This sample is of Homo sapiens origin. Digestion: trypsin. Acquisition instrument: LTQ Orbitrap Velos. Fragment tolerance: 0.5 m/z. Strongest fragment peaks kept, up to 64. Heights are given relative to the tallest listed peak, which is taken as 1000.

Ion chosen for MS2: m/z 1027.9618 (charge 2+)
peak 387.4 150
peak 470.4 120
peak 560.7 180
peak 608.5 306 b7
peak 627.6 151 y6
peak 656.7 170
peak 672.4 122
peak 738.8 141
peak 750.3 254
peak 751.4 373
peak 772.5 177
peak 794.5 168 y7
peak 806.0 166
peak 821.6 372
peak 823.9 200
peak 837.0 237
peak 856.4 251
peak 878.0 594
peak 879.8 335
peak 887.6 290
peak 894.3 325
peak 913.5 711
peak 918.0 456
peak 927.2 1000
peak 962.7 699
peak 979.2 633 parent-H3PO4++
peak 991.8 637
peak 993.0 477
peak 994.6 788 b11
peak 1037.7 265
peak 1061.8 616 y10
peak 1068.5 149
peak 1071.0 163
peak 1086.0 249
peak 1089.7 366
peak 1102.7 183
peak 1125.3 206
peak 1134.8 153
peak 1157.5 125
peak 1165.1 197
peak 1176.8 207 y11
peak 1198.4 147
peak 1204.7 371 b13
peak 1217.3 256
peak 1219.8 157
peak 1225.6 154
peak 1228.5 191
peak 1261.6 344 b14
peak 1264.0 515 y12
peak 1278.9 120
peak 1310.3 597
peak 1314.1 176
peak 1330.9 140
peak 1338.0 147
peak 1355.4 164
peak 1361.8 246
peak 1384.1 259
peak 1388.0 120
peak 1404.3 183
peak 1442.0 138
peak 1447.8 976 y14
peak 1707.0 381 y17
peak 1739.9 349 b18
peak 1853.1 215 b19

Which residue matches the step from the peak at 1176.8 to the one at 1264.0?
They sit 87.2 apart, and that matches serine (S) (residue mass 87.0).

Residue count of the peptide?
Residues: 21.

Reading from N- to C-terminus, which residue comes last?
That is leucine or isoleucine (L/I).

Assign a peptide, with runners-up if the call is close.
SSSSSGDPSSDPLGS[+79.9663]PTLLAL
Reliability: near certain, 98%

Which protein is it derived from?
Fos-related antigen 1 (FOSL1, P15407), residues 251 to 271.

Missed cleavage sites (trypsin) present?
Missed sites: 0.